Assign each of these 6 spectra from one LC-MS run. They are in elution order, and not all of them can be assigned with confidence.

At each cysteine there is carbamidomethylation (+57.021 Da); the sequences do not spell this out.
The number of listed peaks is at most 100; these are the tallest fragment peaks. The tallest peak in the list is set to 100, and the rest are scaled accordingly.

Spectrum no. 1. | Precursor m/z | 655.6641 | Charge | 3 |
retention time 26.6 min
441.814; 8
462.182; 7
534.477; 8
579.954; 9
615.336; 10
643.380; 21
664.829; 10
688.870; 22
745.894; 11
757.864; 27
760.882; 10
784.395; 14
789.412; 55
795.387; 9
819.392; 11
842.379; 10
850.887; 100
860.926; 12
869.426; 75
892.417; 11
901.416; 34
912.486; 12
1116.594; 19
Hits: {"AGVCSNFLCNAKPGDKVK": 0.90}
Modifications: only the fixed ones
Molecular formula: C83H137N25O26S2
Order not fixed by the main ion series: A1-V3, C9-K12, P13-K18
What each peak is:
869.426 y15++
789.412 y14++
901.416 b17-NH3++
688.870 y12++
643.380 y6+
1116.594 y10+
860.926 y15-NH3++
745.894 y13++
615.336 y11++
579.954 y15+++

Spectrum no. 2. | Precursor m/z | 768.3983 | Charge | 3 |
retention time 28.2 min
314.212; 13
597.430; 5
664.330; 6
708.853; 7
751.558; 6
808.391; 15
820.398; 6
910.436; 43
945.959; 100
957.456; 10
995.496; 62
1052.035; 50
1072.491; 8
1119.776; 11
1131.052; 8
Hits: {"SIIVAGFAESKKDHGNEMIEK": 0.90}
Modifications: none
Molecular formula: C100H163N27O33S
Order not fixed by the main ion series: S1-I2, G6-F7, A8-K12, G15-K21
What each peak is:
945.959 y17++
995.496 y18++
1052.035 y19++
910.436 y16++
808.391 y14++
314.212 b3+
957.456 y8+
1072.491 y9+
820.398 y7+

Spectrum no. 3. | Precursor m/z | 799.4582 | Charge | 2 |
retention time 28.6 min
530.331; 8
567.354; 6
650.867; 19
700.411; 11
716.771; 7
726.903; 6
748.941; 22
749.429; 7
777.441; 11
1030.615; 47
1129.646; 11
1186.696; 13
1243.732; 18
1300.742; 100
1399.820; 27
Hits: {"TPVGGGVSSLNVNLRK": 0.90}
Modifications: none
Molecular formula: C68H120N22O22
Order not fixed by the main ion series: G6-V7, S8-K16
What each peak is:
1300.742 y13+
1030.615 y9+
1399.820 y14+
748.941 y15++
650.867 y13++
1243.732 y12+
1186.696 y11+
700.411 y14++

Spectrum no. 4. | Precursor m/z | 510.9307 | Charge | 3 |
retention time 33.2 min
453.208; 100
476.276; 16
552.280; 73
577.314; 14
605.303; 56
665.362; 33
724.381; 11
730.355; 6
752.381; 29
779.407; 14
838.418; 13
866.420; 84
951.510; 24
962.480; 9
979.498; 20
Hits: {"GRYVEFNLVYDR": 0.90}
Modifications: none
Molecular formula: C70H103N19O20
Order not fixed by the main ion series: G1-E5, Y10-R12
What each peak is:
453.208 y3+
866.420 b7+
552.280 y4+
605.303 b5+
665.362 y5+
752.381 b6+
951.510 a8+
979.498 b8+
577.314 a5+
779.407 y6+
838.418 a7+
724.381 a6+
962.480 b8-NH3+

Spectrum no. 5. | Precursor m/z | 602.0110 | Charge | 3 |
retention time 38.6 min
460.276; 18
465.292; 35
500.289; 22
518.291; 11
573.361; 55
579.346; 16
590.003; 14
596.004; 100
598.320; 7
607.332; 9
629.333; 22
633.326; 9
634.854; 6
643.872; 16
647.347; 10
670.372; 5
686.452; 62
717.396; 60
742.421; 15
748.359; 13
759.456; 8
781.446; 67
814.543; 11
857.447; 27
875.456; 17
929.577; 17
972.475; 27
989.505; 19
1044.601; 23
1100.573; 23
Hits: {"EIKFELDDKILEALK": 0.99}
Modifications: none
Molecular formula: C83H138N18O26
Order not fixed by the main ion series: E1-I2, E12-K15
What each peak is:
596.004 precursor-H2O+++
781.446 y13++
686.452 y6+
717.396 y12++
573.361 y5+
465.292 y8++
972.475 b8-H2O+
857.447 b7-H2O+
1100.573 b9-H2O+
1044.601 y9+
629.333 b5-H2O+
500.289 b4-H2O+
460.276 y4+
929.577 y8+
875.456 b7+
643.872 y11++
579.346 y10++
742.421 b6-H2O+
814.543 y7+
518.291 b4+
647.347 b5+
607.332 b10-H2O++
634.854 y11-H2O++

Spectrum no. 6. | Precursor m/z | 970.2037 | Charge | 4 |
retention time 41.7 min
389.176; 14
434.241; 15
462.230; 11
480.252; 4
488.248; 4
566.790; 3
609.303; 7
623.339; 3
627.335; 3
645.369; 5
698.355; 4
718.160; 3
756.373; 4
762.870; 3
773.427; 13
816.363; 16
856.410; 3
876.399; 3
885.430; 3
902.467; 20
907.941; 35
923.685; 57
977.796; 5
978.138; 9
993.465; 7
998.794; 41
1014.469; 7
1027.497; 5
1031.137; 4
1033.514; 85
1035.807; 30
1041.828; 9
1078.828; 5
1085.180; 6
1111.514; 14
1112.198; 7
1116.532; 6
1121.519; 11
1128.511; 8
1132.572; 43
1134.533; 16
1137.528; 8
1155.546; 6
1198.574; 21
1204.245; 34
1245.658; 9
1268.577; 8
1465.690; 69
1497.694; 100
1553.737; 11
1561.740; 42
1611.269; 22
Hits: {"EGPPVFEQPEM(ox)TYEKLM(ox)EYGNMLVMEQENVKR": 0.40, "EGPPVFEQPEMTYEKLM(ox)EYGNM(ox)LVMEQENVKR": 0.35, "EGPPVFEQPEM(ox)TYEKLMEYGNM(ox)LVMEQENVKR": 0.10}
The doubt is over which residue is modified.
What each peak is, taking the likeliest candidate:
1497.694 y24++
1033.514 y8+
1465.690 y24-CH4SO++
923.685 y30++++
1132.572 y9+
1561.740 y25++
998.794 y24+++
902.467 y7+
773.427 y6+
462.230 b5-H2O+
1245.658 y10+
609.303 b6-H2O+
645.369 y5+
698.355 int(PPVFEQ)
480.252 b5+
885.430 y7-NH3+
566.790 y9++
623.339 y10++

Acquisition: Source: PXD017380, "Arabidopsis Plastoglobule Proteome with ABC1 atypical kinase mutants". Derived from Arabidopsis thaliana. The sample: strain: Col-0; time: 2.5 weeks growth; medium: soil, 16 hour photoperiod. Cleavage enzyme: trypsin. Acquisition instrument: Q Exactive.